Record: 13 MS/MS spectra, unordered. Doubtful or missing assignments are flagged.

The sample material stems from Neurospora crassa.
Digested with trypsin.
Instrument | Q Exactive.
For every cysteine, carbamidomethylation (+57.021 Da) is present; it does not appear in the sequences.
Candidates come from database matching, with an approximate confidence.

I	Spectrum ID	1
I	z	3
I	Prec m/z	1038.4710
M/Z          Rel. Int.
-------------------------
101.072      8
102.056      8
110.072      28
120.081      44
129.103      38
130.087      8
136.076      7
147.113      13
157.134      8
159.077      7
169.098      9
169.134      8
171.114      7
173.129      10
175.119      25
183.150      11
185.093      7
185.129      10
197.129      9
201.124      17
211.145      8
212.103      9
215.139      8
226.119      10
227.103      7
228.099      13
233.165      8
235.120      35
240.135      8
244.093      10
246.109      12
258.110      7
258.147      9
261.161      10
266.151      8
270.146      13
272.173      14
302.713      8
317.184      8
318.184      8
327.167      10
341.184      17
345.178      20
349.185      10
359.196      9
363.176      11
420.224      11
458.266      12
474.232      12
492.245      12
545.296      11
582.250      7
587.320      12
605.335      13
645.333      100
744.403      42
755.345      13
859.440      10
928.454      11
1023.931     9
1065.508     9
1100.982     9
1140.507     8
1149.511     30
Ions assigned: 645.333 is y7 | 120.081 is F immonium | 744.403 is y8 | 235.120 is int PH | 1149.511 is y22-H3PO4(2+) | 110.072 is H immonium | 175.119 is y1 | 345.178 is int SSAV | 201.124 is b2 | 341.184 is b4-H2O | 228.099 is int SSA-H2O | 605.335 is b6 | 270.146 is b3-H2O | 587.320 is b6-H2O | 474.232 is y5-NH3 | 246.109 is int SSA | 458.266 is b5 | 183.150 is int LP-CO | 928.454 is y10-H3PO4 | 420.224 is y4 | 859.440 is y9 | 261.161 is int FL | 226.119 is int PGA | 173.129 is a2 | 349.185 is y3 | 197.129 is int VP | 359.196 is b4 | 1100.982 is y21-H3PO4(2+) | 1065.508 is y11-H3PO4 | 258.147 is int SAV | 233.165 is int FL-CO | 240.135 is int SAV-H2O | 101.072 is Q immonium | 318.184 is int AVF | 102.056 is E immonium | 211.145 is int LP | 169.134 is int VP-CO | 159.077 is int SA | 582.250 is y11(2+) | 227.103 is int PE | 171.114 is int AV
What it could be:
1. ISSAVFLPHQGPEEAEEEHS[Phospho]DVPGAASSR [99%]
Modified residues: phosphorylation on S20
Share of listed intensity explained: 73%
Measured neutral mass: 3112.391 Da

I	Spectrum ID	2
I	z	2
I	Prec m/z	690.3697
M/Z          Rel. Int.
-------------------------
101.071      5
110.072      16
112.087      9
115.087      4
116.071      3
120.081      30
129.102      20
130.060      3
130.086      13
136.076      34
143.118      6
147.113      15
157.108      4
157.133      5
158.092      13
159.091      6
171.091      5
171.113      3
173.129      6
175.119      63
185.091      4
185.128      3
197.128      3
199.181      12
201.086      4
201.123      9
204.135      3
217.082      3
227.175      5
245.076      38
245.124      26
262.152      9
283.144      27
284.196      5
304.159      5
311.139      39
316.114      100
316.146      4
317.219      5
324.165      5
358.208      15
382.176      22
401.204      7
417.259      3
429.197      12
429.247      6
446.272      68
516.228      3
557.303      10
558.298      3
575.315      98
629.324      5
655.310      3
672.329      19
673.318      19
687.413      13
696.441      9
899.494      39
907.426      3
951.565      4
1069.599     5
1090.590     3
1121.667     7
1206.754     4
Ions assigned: 175.119 is y1 | 899.494 is y9 | 311.139 is b2 | 136.076 is Y immonium | 120.081 is F immonium | 283.144 is a2 | 382.176 is b3 | 158.092 is y1-NH3 | 687.413 is y7 | 112.087 is R-NH3 immonium | 284.196 is int VLA | 1069.599 is y11 | 157.108 is y1-H2O
What it could be:
1. FYAVPDSVLAAAR [90%]
Modified residues: none
Share of listed intensity explained: 32%
Measured neutral mass: 1378.725 Da

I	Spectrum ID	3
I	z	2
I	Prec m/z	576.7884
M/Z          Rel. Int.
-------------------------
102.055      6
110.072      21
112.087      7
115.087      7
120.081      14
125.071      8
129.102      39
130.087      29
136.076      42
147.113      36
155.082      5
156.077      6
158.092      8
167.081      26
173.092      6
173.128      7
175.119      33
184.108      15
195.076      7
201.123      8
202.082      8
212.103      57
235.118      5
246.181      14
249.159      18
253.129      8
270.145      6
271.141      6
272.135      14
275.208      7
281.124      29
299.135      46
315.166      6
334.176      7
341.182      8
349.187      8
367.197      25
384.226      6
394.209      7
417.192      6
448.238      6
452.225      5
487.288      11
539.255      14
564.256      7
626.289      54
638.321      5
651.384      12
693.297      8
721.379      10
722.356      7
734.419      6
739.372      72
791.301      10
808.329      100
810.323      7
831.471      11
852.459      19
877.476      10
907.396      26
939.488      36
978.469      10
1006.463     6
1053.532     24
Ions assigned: 808.329 is b6 | 129.102 is y1-H2O | 147.113 is y1 | 130.087 is y1-NH3 | 907.396 is b7 | 246.181 is y2 | 120.081 is F immonium | 791.301 is b6-NH3 | 978.469 is y8-H2O | 693.297 is b5 | 112.087 is R-NH3 immonium | 564.256 is b4 | 417.192 is b3 | 102.055 is E immonium | 1006.463 is b8
What it could be:
1. RMEFEDVVK [99%]
Modified residues: none
Share of listed intensity explained: 29%
Measured neutral mass: 1151.562 Da

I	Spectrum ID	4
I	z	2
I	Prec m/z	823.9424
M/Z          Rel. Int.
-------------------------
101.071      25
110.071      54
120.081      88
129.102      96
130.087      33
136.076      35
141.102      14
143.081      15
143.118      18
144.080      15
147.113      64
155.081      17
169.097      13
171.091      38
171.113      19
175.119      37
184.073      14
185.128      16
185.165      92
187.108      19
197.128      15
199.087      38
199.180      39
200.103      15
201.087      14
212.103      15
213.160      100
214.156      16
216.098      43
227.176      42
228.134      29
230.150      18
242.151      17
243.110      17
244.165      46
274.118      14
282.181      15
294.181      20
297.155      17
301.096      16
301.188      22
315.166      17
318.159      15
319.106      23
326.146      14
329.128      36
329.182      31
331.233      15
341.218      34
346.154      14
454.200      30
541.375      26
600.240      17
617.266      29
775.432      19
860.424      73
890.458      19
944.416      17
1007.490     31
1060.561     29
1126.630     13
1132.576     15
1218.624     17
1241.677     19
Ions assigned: 213.160 is b2 | 129.102 is y1-H2O | 185.165 is a2 | 120.081 is F immonium | 860.424 is y7 | 147.113 is y1 | 244.165 is y2 | 136.076 is Y immonium | 130.087 is y1-NH3 | 329.182 is int SQL | 1007.490 is y8 | 454.200 is int PNNQ | 617.266 is int PNNQY | 101.071 is Q immonium | 297.155 is int VSQ-H2O | 315.166 is int VSQ | 326.146 is int PNN
What it could be:
1. VLVSQLFPNNQYPK [90%]
Modified residues: none
Share of listed intensity explained: 45%
Measured neutral mass: 1645.870 Da

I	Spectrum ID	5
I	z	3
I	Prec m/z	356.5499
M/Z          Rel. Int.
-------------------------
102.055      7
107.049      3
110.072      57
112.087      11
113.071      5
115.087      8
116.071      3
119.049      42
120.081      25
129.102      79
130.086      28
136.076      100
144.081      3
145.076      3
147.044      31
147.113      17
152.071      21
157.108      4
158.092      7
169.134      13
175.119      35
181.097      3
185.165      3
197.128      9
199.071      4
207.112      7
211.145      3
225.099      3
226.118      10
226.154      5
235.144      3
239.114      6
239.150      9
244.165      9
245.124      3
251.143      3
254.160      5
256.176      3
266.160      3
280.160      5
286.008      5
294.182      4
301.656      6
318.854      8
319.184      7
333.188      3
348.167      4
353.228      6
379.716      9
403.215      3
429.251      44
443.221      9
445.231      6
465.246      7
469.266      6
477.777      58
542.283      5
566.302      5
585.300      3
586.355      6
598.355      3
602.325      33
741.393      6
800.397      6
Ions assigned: 477.777 is y9(2+) | 429.251 is y8(2+) | 175.119 is y1 | 602.325 is y6 | 112.087 is R-NH3 immonium | 379.716 is y7(2+) | 318.854 is y9(3+) | 158.092 is y1-NH3 | 353.228 is int PVR | 741.393 is y7-NH3 | 469.266 is y9-NH3(2+) | 157.108 is y1-H2O | 245.124 is y2-NH3 | 585.300 is y6-NH3 | 333.188 is y3 | 211.145 is b2
What it could be:
1. IPVRPATASR [99%]
Modified residues: none
Share of listed intensity explained: 28%
Measured neutral mass: 1066.628 Da

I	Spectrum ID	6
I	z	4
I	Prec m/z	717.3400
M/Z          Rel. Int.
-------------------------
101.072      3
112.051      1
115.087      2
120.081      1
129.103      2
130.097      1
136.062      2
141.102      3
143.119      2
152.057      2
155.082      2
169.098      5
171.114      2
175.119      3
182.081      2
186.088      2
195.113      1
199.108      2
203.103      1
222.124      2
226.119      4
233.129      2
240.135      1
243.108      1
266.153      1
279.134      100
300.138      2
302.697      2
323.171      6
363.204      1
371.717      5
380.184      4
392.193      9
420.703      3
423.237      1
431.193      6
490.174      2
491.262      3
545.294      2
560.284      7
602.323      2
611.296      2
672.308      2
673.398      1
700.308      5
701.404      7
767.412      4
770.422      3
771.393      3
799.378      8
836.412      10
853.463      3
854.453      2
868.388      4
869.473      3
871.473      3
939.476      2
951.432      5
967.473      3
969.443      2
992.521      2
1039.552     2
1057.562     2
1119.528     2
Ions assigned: 767.412 is y7 | 175.119 is y1 | 101.072 is Q immonium | 233.129 is a2 | 545.294 is y10(2+) | 992.521 is y9 | 854.453 is y18(2+) | 243.108 is b2-H2O
What it could be:
1. YPPS[Phospho]PNYPYGPGAPAAPPPQPQQAAPR [25%]
2. YPPSPNY[Phospho]PYGPGAPAAPPPQPQQAAPR [20%]
3. YPPSPNYPY[Phospho]GPGAPAAPPPQPQQAAPR [15%]
The fragments leave the site open.
Measured neutral mass: 2865.331 Da

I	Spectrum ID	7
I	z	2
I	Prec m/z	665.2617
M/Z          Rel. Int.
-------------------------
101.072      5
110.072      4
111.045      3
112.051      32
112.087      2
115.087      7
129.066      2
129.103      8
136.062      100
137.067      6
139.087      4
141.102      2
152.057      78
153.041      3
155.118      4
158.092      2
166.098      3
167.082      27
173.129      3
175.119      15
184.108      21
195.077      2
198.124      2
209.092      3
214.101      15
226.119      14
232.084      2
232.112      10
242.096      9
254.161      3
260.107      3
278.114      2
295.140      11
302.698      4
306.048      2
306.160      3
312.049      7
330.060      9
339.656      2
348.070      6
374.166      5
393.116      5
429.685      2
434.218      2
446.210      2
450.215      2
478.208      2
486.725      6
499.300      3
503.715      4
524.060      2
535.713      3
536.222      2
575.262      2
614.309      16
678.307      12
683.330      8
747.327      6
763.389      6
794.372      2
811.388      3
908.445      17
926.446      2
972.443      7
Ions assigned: 614.309 is y5-CH4SO | 175.119 is y1 | 678.307 is y5 | 232.112 is a2 | 242.096 is b2-H2O | 972.443 is y8-H3PO4 | 747.327 is y6-H3PO4 | 486.725 is y8-H3PO4(2+) | 101.072 is a1 | 374.166 is y6-H3PO4(2+) | 503.715 is y8-CH4SO(2+) | 260.107 is b2 | 535.713 is y8(2+) | 306.160 is y2 | 112.087 is R-NH3 immonium | 434.218 is y3 | 158.092 is y1-NH3 | 339.656 is y5(2+)
What it could be:
1. QMPQS[Phospho]PM[Oxidation]QMR [98%]
Modified residues: phosphorylation on S5 and oxidation on M7
Share of listed intensity explained: 20%
Measured neutral mass: 1328.509 Da

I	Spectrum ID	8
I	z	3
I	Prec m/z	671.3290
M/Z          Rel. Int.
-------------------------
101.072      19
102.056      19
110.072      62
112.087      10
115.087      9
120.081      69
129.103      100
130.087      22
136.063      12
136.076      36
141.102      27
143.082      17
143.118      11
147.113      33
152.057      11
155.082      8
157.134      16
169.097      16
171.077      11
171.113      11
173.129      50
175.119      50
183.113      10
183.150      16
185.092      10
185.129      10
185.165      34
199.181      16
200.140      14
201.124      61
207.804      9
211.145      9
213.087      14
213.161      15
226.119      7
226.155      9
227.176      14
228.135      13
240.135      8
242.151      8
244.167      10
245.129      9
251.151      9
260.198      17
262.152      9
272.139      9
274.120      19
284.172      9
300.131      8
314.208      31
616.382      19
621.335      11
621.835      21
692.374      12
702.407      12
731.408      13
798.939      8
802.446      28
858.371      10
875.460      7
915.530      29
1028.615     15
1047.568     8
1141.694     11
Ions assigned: 129.103 is y1-H2O | 120.081 is F immonium | 147.113 is y1 | 130.087 is y1-NH3 | 101.072 is Q immonium | 102.056 is E immonium | 260.198 is y2 | 702.407 is y6 | 171.077 is b2-H3PO4 | 858.371 is b8-H3PO4 | 112.087 is R-NH3 immonium | 798.939 is y14(2+)
What it could be:
1. S[Phospho]TFGDRPDILQALEELK [45%]
2. ST[Phospho]FGDRPDILQALEELK [40%]
The fragments leave the site open.
Measured neutral mass: 2010.965 Da

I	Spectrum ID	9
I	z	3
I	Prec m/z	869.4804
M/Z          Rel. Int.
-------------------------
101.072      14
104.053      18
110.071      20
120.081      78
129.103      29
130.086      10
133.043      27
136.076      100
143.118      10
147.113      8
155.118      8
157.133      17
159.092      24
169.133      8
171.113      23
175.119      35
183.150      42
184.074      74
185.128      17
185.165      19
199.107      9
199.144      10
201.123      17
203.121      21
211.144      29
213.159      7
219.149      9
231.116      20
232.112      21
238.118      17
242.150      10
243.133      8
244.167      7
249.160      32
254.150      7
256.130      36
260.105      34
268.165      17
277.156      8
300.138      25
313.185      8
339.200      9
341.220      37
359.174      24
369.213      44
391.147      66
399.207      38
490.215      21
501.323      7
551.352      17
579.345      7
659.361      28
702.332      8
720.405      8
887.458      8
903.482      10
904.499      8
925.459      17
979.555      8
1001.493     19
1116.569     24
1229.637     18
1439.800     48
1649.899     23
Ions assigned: 120.081 is F immonium | 391.147 is b3 | 1439.800 is y13 | 369.213 is int PTGL | 256.130 is int PTG | 175.119 is y1 | 659.361 is y5 | 133.043 is C(cam) immonium | 1116.569 is y10 | 359.174 is int VCV | 203.121 is a2 | 490.215 is b4 | 110.071 is H immonium | 231.116 is b2 | 104.053 is M immonium | 268.165 is int GLP | 238.118 is int PTG-H2O | 720.405 is y13(2+)
What it could be:
1. MVCVVPTGLPIPLLSAALDSLFHR [90%]
Modified residues: only the fixed ones
Share of listed intensity explained: 39%
Measured neutral mass: 2605.419 Da

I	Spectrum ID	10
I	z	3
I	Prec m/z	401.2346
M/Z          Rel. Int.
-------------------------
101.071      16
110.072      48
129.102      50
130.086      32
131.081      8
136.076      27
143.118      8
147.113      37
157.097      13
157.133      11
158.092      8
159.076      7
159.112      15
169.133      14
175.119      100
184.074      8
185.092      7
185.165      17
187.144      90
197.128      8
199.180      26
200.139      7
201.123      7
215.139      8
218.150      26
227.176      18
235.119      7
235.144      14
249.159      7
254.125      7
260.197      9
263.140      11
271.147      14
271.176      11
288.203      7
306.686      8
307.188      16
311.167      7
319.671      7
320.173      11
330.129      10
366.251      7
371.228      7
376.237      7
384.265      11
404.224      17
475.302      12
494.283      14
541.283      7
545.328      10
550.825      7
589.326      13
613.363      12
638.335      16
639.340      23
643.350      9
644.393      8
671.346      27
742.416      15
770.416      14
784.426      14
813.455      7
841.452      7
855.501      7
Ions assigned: 187.144 is a2 | 129.102 is y1-H2O | 147.113 is y1 | 130.086 is y1-NH3 | 218.150 is y2 | 159.112 is y3(2+) | 494.283 is y9(2+) | 197.128 is b2-H2O | 215.139 is b2 | 200.139 is y2-H2O | 855.501 is y8-H2O | 371.228 is y4-NH3 | 201.123 is y2-NH3 | 550.825 is y10(2+)
What it could be:
1. TLNRLESAVAK [99%]
Modified residues: none
Share of listed intensity explained: 31%
Measured neutral mass: 1200.682 Da

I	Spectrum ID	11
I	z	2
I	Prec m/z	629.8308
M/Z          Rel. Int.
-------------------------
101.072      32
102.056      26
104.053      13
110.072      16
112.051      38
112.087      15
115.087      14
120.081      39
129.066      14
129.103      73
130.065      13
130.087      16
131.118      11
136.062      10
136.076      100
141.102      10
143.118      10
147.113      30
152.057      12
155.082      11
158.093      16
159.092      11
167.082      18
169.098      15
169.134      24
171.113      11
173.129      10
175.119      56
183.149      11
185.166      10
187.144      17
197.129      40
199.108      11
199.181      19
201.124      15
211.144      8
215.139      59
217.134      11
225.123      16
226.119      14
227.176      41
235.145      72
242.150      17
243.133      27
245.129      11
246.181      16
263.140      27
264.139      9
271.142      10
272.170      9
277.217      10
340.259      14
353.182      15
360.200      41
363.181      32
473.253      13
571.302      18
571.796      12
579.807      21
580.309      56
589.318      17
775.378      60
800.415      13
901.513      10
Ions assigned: 775.378 is y7 | 215.139 is a2 | 175.119 is y1 | 101.072 is Q immonium | 363.181 is y3 | 243.133 is b2 | 102.056 is a1 | 158.093 is y1-NH3 | 225.123 is b2-H2O | 112.087 is R-NH3 immonium | 104.053 is M immonium
What it could be:
1. EILQPTVDGMR [90%]
Modified residues: none
Share of listed intensity explained: 24%
Measured neutral mass: 1257.647 Da

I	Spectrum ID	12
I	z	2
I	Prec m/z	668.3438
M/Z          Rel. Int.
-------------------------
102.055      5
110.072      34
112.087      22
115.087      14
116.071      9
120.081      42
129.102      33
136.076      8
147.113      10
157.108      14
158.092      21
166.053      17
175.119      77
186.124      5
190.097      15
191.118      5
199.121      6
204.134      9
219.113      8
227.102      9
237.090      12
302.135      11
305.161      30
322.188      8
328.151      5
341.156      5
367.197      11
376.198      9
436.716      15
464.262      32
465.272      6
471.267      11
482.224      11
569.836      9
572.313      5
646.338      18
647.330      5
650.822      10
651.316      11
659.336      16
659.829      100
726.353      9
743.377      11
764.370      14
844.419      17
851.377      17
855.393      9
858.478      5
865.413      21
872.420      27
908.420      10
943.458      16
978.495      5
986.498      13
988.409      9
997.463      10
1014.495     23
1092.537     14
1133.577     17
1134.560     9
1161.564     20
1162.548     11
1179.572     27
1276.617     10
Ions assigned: 659.829 is precursor-NH3(2+) | 175.119 is y1 | 120.081 is F immonium | 464.262 is y4 | 305.161 is y2-NH3 | 872.420 is b8 | 1179.572 is y11 | 1014.495 is b10 | 112.087 is R-NH3 immonium | 865.413 is y8 | 158.092 is y1-NH3 | 1161.564 is b11 | 943.458 is b9 | 659.336 is precursor-H2O(2+) | 436.716 is b8(2+) | 157.108 is y1-H2O | 764.370 is y7 | 1092.537 is y10 | 986.498 is a10 | 1162.548 is y11-NH3 | 743.377 is b7 | 471.267 is b4 | 997.463 is b10-NH3 | 376.198 is y3-NH3 | 855.393 is b8-NH3 | 726.353 is b7-NH3 | 322.188 is y2 | 219.113 is int AF | 102.055 is E immonium | 572.313 is b5 | 191.118 is int AF-CO | 341.156 is b3-NH3 | 978.495 is y9
What it could be:
1. RSNLTGNEAAFR [99%]
Modified residues: none
Share of listed intensity explained: 64%
Measured neutral mass: 1334.673 Da

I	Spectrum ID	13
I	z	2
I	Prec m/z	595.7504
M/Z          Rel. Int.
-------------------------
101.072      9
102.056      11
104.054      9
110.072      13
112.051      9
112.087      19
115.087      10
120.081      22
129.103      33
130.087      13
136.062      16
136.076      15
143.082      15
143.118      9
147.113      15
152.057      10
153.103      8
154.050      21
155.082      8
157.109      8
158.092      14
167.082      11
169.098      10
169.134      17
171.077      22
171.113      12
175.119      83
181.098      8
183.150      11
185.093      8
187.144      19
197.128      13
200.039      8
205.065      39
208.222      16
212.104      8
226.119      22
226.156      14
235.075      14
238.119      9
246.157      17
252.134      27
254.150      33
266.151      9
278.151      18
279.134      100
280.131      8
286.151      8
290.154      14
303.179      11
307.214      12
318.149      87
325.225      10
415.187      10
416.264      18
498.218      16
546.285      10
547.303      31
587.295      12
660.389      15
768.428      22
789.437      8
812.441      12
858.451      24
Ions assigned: 175.119 is y1 | 547.303 is y4 | 858.451 is y7-H3PO4 | 171.077 is b2-CH4SO | 112.087 is R-NH3 immonium | 416.264 is y3 | 660.389 is y5 | 235.075 is b2 | 158.092 is y1-NH3 | 303.179 is y2 | 102.056 is E immonium | 101.072 is Q immonium | 104.054 is M immonium | 789.437 is y6 | 157.109 is y1-H2O | 286.151 is y2-NH3
What it could be:
1. SM[Oxidation]S[Phospho]ELMLQR [98%]
Modified residues: oxidation on M2 and phosphorylation on S3
Share of listed intensity explained: 26%
Measured neutral mass: 1189.486 Da